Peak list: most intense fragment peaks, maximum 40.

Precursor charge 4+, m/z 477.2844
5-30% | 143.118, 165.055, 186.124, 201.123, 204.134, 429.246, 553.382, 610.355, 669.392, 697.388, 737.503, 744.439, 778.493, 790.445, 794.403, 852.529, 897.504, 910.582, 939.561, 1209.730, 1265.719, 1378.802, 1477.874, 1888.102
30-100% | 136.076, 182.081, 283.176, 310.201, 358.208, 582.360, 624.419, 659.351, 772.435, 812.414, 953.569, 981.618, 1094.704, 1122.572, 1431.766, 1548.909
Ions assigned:
m/z 204.134: y2 +KG
m/z 358.208: y4 +PG
m/z 429.246: y5 +A
m/z 910.582: y9
m/z 981.618: y10 +A
m/z 1094.704: y11 +I
m/z 1209.730: y12 +D
m/z 610.355: b5
m/z 697.388: b6 +S
m/z 812.414: b7 +D
m/z 1265.719: b11
m/z 1378.802: b12 +I
m/z 1477.874: b13 +V
m/z 1548.909: b14 +A
m/z 186.124: y2-H2O
m/z 794.403: b7-H2O
m/z 582.360: a5
m/z 669.392: a6
m/z 283.176: internal PGK
Shortlist: {"(pyro)-QKKELSDIALRIVAPGKG": "99%"}
Intensity explained: 46%
Stretches of unproven order: Q1-L5, L10-R11, P15-G16, K17-G18

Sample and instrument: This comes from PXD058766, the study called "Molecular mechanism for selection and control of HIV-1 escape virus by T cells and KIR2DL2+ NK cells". The study covers Homo sapiens and Human immunodeficiency virus 1. Conditions of this sample: strain: CD4.221-C*12:02; material: B lymphoblastoid cells; treatment: HIV-1 NL4-3 PolV472A infection; genotype: virus Pol V472A mutant; time: 3 days post infection; extract: HLA class I peptides (W6/32 immunoprecipitation); fraction: odd fraction pool. The peptides were analyzed without enzymatic digestion. Tandem mass spectra were obtained on Q Exactive HF.